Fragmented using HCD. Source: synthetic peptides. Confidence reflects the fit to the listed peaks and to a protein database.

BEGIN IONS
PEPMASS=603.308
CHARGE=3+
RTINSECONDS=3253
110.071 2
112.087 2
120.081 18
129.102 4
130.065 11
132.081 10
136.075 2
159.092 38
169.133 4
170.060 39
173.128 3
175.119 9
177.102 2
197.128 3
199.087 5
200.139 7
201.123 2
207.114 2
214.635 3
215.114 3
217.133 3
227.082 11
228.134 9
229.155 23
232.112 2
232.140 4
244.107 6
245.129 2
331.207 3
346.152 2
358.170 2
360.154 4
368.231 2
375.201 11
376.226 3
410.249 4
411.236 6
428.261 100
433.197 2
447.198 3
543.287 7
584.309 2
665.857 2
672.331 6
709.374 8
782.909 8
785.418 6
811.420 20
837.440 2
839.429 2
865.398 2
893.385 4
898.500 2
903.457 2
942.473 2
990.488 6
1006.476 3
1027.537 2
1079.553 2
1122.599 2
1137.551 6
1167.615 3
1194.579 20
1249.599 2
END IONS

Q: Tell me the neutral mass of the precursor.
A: Using (m/z − 1.00728) × 3, the mass is 1806.902 Da.

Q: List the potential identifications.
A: WGFSFRELLEDPVGR (almost certain, 99%)

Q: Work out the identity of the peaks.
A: immonium R-NH3 112.09, immonium F 120.08, immonium W 159.09, PV-CO internal 169.13, y1+ 175.12, PV internal 197.13, y4++ 214.64, y2-NH3+ 215.11, y2+ 232.14, b2+ 244.11, y3+ 331.21, y4-H2O+ 410.25, y4-NH3+ 411.24, y4+ 428.26, b7-NH3++ 447.20, y5+ 543.29, y11++ 665.86, y6+ 672.33, y12++ 709.37, y13++ 782.91, y7+ 785.42, y14++ 811.42, b7-NH3+ 893.39, y8+ 898.50, b8-NH3+ 1006.48, y9+ 1027.54

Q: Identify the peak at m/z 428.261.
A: That peak, m/z 428.261, is y4+: the last 4 residues (PVGR), charge 1+.